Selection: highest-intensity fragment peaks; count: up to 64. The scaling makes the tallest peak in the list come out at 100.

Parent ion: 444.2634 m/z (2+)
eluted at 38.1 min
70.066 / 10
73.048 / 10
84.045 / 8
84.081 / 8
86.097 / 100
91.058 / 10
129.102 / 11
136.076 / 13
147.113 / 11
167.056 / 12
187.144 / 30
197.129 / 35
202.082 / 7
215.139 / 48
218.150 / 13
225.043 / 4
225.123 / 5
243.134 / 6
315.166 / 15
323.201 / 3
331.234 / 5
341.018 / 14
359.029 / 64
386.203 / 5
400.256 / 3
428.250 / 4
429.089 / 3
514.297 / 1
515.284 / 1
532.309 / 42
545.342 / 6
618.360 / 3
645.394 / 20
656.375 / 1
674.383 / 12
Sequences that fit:
1) EIISNLAK | almost certain
Modified residues: none; Monoisotopic mass: 886.5124 Da; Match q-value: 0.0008; Source protein: Splicing factor 3B subunit 1 (Sf3b1, Q99NB9); Species: Mus musculus; Observed mass: 886.512 Da; Order not shown by the fragments: E1-I2, S4-N5
Fragment assignments: 84.045 is imm(E-H2O), 84.081 is imm(K-NH3), 86.097 is imm(L/I), 129.102 is y1-H2O, 147.113 is y1, 202.082 is int(SN), 215.139 is a2, 218.150 is y2, 225.123 is b2-H2O, 243.134 is b2, 315.166 is int(ISN), 323.201 is y6++, 331.234 is y3, 386.203 is int(SNLA), 428.250 is y4-NH3, 514.297 is y5-H2O, 515.284 is y5-NH3, 532.309 is y5, 645.394 is y6

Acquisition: The sample is from Mus musculus. The protease used was trypsin. Tandem mass spectra were obtained on Q Exactive HF-X by means of HCD fragmentation.